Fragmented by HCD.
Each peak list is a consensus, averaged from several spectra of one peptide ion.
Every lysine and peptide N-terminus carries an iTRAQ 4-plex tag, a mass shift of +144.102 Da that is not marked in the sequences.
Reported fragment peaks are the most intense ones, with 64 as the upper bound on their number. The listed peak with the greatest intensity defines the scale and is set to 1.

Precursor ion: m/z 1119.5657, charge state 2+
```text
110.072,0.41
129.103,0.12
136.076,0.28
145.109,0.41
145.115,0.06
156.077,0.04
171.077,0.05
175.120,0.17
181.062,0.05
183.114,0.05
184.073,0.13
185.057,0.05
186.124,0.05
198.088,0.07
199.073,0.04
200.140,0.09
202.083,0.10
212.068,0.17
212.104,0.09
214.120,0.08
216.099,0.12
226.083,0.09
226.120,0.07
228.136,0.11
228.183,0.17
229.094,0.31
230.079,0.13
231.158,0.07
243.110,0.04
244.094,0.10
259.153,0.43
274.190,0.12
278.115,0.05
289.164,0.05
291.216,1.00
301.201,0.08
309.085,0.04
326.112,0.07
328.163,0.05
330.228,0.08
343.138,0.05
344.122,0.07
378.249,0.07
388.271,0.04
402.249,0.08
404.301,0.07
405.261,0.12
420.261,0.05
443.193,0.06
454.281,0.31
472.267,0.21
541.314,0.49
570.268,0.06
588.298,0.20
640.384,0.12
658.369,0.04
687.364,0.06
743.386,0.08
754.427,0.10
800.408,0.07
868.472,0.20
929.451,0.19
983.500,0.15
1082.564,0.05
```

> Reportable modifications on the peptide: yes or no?
None to report.

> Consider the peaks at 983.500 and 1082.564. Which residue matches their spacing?
Here the gap is 99.064, a match for valine (V) with its residue mass of 99.068.

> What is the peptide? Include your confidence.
{"NVNDVGGEINVDNNVSYK": "near certain"}

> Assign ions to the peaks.
* 136.08 = immonium Y
* 145.11 = cleaved tag
* 186.12 = int VN-CO
* 200.14 = int IN-CO
* 202.08 = int ND-CO
* 214.12 = int VN
* 226.08 = int GGE-H2O
* 228.14 = int IN
* 229.09 = int NN
* 230.08 = int ND
* 231.16 = a(1)
* 244.09 = int GGE
* 259.15 = b(1)
* 274.19 = y(1)-NH3
* 291.22 = y(1)
* 328.16 = int NNV
* 330.23 = a(2)
* 344.12 = int DNN
* 443.19 = int NVDN
* 454.28 = y(2)
* 472.27 = b(3)
* 541.31 = y(3)
* 570.27 = b(4)-NH3
* 640.38 = y(4)
* 743.39 = b(6)
* 754.43 = y(5)
* 800.41 = b(7)
* 868.47 = y(6)
* 929.45 = b(8)
* 983.50 = y(7)
* 1082.56 = y(8)